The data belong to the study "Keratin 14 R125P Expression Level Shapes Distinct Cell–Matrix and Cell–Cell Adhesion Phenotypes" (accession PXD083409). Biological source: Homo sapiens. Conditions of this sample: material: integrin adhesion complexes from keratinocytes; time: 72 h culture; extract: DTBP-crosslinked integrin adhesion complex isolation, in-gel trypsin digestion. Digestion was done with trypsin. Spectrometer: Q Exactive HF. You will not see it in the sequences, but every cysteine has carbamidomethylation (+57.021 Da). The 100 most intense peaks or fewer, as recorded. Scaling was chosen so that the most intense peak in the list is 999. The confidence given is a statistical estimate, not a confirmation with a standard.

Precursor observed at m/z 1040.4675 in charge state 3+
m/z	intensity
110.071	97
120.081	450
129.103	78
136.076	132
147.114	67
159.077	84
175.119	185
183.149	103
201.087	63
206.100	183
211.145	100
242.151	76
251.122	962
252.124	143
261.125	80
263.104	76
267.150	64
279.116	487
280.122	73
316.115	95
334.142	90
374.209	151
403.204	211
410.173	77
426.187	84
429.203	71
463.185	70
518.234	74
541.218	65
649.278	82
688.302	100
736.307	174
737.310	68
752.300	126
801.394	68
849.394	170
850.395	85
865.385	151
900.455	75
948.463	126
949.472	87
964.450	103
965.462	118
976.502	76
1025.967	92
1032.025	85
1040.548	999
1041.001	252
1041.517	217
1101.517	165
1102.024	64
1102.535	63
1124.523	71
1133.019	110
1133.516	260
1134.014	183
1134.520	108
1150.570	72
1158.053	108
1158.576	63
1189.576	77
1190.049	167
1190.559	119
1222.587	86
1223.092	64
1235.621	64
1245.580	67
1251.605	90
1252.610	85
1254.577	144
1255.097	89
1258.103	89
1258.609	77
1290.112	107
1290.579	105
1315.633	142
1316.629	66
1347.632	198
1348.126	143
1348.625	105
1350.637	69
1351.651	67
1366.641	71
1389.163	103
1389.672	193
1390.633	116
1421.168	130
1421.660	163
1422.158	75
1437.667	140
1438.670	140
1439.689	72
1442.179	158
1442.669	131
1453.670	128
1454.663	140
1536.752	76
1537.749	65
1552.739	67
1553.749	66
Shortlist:
- MFFDAELSQM[+15.9949]Q[+0.9840]THVSDTSVVLSMDNNR - 75%
- MFFDAELSQMQ[+0.9840]THVSDTSVVLSM[+15.9949]DNNR - 10%
- MFFDAELSQMQ[+0.9840]TH[+15.9949]VSDTSVVLSMDNNR - 10%
Localization is not certain.
Protein's organism: Homo sapiens
Observed mass: 3118.381 Da
Assignments, taking the likeliest candidate: a2 251.122, b2 279.116, imm(F) 120.081, y20²⁺ 1133.516, y3 403.204, y24²⁺ 1347.632, y1 175.119, y20²⁺ 13C 1134.014, y6 736.307, y7 849.394, y21²⁺ 1190.049, y20-CH4SO²⁺ 1101.517, y25²⁺ 13C 1421.660, y22²⁺ 1254.577, a2 13C 252.124, y24²⁺ 13C 1348.126, y13 1437.667, y13 13C 1438.670, y25²⁺ 1421.168, y8 948.463, y21²⁺ 13C 1190.559, y21-CH4SO²⁺ 1158.053, y20²⁺ 13C2 1134.520, y23²⁺ 1290.112, y24²⁺ 13C2 1348.625, imm(H) 110.071, internal DAE 316.115, y18²⁺ 1025.967, internal FDA 334.142, y23-CH4SO²⁺ 1258.103, y8 13C 949.472, y7 13C 850.395, b3 426.187, y5 649.278, internal FFD 410.173, y23-CH4SO²⁺ 13C 1258.609, internal FD 263.104, y14 1536.752, y25²⁺ 13C2 1422.158, y4 518.234, b2 13C 280.122, y20-H2O²⁺ 1124.523, internal DAEL 429.203, internal FDAE 463.185, y12 1350.637, y6 13C 737.310, y12 13C 1351.651, y22-H2O²⁺ 1245.580, b4 541.218, y14 13C 1537.749, y20-CH4SO²⁺ 13C 1102.024, y11 1235.621, y20-CH4SO²⁺ 13C2 1102.535, internal AE 201.087